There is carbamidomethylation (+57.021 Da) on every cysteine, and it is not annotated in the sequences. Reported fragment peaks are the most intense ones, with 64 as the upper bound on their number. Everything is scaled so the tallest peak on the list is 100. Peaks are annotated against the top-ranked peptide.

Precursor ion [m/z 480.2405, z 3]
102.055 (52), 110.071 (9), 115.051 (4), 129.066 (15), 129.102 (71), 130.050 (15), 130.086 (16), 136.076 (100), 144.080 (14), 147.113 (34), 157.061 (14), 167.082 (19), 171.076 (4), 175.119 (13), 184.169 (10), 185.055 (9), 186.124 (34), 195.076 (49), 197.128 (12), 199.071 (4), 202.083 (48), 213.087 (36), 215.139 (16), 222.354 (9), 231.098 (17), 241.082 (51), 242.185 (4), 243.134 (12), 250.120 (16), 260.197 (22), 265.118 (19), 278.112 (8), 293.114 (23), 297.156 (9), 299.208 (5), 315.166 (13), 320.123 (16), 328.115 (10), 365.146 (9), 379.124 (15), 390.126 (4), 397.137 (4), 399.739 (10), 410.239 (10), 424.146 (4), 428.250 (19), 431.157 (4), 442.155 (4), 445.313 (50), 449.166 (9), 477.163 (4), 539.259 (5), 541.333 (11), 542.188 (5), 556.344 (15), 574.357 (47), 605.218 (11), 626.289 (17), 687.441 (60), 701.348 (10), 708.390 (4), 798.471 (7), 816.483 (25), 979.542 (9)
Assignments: 147.113 [y1]; 260.197 [y2]; 445.313 [y4]; 574.357 [y5]; 687.441 [y6]; 816.483 [y7]; 979.542 [y8]; 129.102 [y1-H2O]; 130.086 [y1-NH3]; 242.185 [y2-H2O]; 556.344 [y5-H2O]; 798.471 [y7-H2O]; 399.739 [y7-H2O++]; 241.082 [b2-H2O]; 328.115 [b3-H2O]; 442.155 [b4-H2O]; 605.218 [b5-H2O]; 102.055 [a1]; 231.098 [a2]; 186.124 [GK internal]; 202.083 [SN internal]; 215.139 [EL-CO internal]; 243.134 [EL internal]; 250.120 [NY-CO internal]; 265.118 [YE-CO internal]; 278.112 [NY internal]; 293.114 [YE internal]; 297.156 [EGK-H2O internal]; 299.208 [GKI internal]; 315.166 [EGK internal]; 365.146 [SNY internal]; 428.250 [LEGK internal]; 136.076 [imm Y]
Candidate: EESNYELEGKIK
ID confidence: 99%
Competing matches: none close
Modifications: none
Elemental formula: C62H99N15O24
Precursor mass error: +0.6 ppm
Bond coverage: 7 of 11
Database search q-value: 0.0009
Precursor neutral mass: 1437.700 Da
Peptide ends: one end was not made by the enzyme

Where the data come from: The sample is from Verticillium dahliae JR2. Sample conditions: strain: JR2; material: mycelium; medium: potato dextrose medium; time: 5 days growth; extract: GFP-Trap pull-down eluate. Proteins were subjected to digestion with trypsin. The instrument was Q Exactive HF. The peak lists were processed by MaxQuant, which moves fragments of known charge to their 1+ m/z.